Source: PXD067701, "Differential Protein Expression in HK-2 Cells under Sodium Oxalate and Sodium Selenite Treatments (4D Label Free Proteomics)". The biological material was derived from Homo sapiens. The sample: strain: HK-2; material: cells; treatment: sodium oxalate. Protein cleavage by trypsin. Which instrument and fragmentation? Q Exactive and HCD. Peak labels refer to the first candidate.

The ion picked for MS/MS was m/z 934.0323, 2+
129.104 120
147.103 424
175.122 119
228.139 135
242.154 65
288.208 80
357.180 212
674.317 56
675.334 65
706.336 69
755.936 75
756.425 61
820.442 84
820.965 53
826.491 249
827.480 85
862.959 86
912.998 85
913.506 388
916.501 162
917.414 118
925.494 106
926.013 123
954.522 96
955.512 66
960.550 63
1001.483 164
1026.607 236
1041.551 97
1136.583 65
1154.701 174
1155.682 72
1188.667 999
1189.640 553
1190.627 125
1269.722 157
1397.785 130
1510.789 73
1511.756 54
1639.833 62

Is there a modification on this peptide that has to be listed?
No.

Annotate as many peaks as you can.
m/z 175.12: y1
m/z 288.21: y2
m/z 826.49: y7
m/z 913.51: y8
m/z 1026.61: y9
m/z 1154.70: y10
m/z 1269.72: y11
m/z 1397.79: y12
m/z 755.94: y13(2+)
m/z 820.44: y14(2+)
m/z 228.14: b2
m/z 357.18: b3
m/z 954.52: b8
m/z 1041.55: b9
m/z 925.49: precursor-NH3(2+)

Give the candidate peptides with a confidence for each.
VQELQDKLSPLAQELR, 99%

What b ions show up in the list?
b2, b3, b8 and b9.

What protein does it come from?
Apolipoprotein A-I (APOA1, P15497, Bos taurus), residues 157 to 172.